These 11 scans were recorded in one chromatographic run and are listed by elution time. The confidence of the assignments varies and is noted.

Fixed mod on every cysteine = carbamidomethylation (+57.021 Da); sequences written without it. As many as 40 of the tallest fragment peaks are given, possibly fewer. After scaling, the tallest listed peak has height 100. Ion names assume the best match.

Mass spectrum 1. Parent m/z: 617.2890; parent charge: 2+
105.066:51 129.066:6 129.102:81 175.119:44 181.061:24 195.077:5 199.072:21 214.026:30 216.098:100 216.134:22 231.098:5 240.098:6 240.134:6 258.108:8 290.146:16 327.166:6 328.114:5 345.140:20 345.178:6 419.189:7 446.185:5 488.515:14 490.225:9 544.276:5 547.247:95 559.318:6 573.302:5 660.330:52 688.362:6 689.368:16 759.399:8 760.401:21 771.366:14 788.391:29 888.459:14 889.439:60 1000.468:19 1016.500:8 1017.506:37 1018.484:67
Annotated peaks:
- 175.12: y1
- 290.15: y2
- 419.19: y3
- 490.23: y4
- 547.25: y5
- 660.33: y6
- 788.39: y7
- 889.44: y8
- 1018.48: y9
- 216.10: b2
- 345.14: b3
- 446.19: b4
- 771.37: y7-NH3
- 1000.47: y9-H2O
- 199.07: b2-NH3
- 328.11: b3-NH3
- 129.07: int GA
- 231.10: int ET
- 240.10: int QE-H2O
- 258.11: int QE
Top hit: SQETQLGAEDR
Conf.: almost certain
Elemental formula: C48H80N16O22 | Calculated mass: 1232.5633 Da | Cleavages seen: 9 of 10 | Protein: Endonuclease 8-like 1 (Neil1, Q8K4Q6)
Looks chimeric with: SKEQAELEAAR, 2+, precursor 616.32. Ions: b2 216.13, b3 345.18, b5 544.28, y5 559.32, y6 688.36, y7 759.40, y9 1016.50

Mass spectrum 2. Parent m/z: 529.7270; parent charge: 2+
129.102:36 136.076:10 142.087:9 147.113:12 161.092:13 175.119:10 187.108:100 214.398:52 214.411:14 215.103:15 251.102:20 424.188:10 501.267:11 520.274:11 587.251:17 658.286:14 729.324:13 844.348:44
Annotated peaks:
- 147.11: y1
- 729.32: y6
- 844.35: y7
- 215.10: b2
- 129.10: y1-H2O
- 187.11: a2
- 136.08: immonium Y
Top hit: DVDSAYM[Oxidation]NK
Conf.: more likely than not

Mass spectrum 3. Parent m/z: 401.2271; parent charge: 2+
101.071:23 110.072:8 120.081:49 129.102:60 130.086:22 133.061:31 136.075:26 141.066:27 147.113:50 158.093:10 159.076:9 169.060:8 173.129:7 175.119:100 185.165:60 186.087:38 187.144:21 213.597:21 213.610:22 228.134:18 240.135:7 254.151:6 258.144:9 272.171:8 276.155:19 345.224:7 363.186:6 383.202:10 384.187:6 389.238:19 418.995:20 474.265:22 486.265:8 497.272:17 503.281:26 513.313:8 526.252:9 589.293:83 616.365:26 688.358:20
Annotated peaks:
- 147.11: y1
- 276.16: y2
- 389.24: y3
- 503.28: y4
- 616.37: y5
- 186.09: b2
- 129.10: y1-H2O
- 130.09: y1-NH3
- 258.14: y2-H2O
- 169.06: b2-NH3
- 158.09: a2
Top hit: ANINIEK
Conf.: highly likely
Elemental formula: C34H60N10O12 | Calculated mass: 800.4392 Da | Cleavages seen: 5 of 6 | Protein: Ras-related protein Rab-10 (Rab10, P61027)

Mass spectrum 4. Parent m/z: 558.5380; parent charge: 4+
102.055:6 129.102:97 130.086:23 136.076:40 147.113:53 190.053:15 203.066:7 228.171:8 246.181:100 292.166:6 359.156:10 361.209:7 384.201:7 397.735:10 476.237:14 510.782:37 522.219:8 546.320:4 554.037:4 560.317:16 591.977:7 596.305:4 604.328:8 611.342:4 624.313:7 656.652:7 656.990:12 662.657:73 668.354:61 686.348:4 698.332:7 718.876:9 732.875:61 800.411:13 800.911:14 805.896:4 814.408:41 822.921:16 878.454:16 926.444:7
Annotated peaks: no assignments
Top hit: not identified

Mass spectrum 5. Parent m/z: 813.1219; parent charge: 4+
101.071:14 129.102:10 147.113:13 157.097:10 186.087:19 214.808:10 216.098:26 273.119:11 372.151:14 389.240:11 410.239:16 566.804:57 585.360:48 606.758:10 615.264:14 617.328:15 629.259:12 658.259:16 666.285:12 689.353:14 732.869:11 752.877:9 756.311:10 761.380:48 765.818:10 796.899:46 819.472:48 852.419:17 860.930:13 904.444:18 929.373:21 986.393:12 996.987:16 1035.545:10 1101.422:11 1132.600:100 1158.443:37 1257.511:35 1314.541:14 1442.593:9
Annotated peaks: no assignments
Top hit: no reliable match

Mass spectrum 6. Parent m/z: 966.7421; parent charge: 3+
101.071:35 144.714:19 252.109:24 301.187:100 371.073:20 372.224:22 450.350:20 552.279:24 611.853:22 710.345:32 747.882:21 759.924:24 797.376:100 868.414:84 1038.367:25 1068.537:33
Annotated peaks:
- 552.28: y6
- 710.35: y8
- 797.38: y9
- 868.41: y10
- 1068.54: y12
- 101.07: immonium Q
Top hit: DSQDTSAEQSDHDDEVASLASASGGFGSK
Conf.: about even

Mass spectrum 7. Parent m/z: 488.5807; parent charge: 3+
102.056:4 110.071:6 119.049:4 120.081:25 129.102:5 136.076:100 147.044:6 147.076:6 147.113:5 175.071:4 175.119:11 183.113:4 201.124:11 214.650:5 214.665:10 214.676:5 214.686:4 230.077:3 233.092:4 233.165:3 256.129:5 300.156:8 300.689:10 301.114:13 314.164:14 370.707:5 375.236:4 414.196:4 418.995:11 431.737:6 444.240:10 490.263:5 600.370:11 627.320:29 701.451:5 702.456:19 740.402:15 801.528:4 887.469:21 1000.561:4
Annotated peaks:
- 175.12: y1
- 375.24: y3
- 490.26: y4
- 627.32: y5
- 314.16: y5++
- 740.40: y6
- 370.71: y6++
- 887.47: y7
- 444.24: y7++
- 1000.56: y8
- 183.11: int TV-H2O
- 201.12: int TV
- 230.08: int ND
- 300.16: int DAL
- 301.11: int NDA
- 414.20: int NDAL
- 110.07: immonium H
- 120.08: immonium F
- 136.08: immonium Y
Top hit: YNDALFIHDTVR
Conf.: almost certain
Elemental formula: C66H98N18O20 | Calculated mass: 1462.7205 Da | Cleavages seen: 7 of 11 | Protein: ATP-dependent RNA helicase DHX58 (Dhx58, Q99J87)

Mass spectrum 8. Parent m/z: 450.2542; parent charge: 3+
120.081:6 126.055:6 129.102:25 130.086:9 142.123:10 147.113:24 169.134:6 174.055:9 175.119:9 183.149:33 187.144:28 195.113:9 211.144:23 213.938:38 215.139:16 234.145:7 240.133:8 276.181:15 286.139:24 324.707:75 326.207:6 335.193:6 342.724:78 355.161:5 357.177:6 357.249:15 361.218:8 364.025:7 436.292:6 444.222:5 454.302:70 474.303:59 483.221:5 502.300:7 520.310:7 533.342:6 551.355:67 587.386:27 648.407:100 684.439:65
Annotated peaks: no assignments
Top hit: no confident match

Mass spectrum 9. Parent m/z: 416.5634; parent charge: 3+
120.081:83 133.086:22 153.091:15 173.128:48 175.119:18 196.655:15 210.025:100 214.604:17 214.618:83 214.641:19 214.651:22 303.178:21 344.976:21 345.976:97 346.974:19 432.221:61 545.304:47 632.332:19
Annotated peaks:
- 175.12: y1
- 303.18: y2
- 432.22: y3
- 545.30: y4
- 632.33: y5
- 120.08: immonium F
Top hit: LNALGFSLEQR
Conf.: almost certain
Elemental formula: C55H90N16O17 | Calculated mass: 1246.6670 Da | Cleavages seen: 5 of 10 | Protein: Cytospin-A (Specc1l, Q2KN98)

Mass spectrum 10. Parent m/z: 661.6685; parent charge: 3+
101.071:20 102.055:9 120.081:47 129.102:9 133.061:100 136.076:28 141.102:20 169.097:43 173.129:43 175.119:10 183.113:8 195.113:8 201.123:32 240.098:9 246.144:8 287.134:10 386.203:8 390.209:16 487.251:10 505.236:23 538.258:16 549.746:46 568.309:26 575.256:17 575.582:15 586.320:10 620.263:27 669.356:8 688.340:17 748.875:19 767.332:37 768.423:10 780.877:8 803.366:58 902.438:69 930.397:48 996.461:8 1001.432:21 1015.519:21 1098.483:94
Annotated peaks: no assignments
Top hit: no peptide assigned

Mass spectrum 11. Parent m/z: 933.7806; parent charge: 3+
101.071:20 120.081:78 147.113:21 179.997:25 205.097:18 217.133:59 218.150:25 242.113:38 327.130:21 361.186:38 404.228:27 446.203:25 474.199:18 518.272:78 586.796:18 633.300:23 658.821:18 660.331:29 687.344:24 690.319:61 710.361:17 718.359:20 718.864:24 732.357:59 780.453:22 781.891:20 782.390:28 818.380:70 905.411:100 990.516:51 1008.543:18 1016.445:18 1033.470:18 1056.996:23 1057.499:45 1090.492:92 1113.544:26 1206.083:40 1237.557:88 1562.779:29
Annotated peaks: no assignments
Top hit: none found

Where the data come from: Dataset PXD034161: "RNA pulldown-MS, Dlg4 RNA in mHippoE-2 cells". organism=Mus musculus. The sample: strain: mHippoE-2; material: hippocampal cell line lysate; extract: RNA pulldown, streptavidin-agarose, biotin elution. Enzyme: trypsin. What were the spectra measured on? Q Exactive HF.